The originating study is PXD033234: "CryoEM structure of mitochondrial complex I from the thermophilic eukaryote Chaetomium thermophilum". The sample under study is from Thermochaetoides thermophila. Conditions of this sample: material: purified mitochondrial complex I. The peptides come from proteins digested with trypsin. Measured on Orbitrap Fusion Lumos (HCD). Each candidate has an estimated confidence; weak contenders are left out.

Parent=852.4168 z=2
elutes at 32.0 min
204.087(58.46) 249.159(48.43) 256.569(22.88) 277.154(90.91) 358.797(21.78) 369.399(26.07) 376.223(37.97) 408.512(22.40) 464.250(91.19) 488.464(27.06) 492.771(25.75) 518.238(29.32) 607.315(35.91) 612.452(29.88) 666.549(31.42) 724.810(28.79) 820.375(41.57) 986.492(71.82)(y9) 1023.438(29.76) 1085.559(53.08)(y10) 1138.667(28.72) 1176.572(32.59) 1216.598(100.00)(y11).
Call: TTGEVMVNEEATAPVR
Reliability: toss-up
Close rivals: none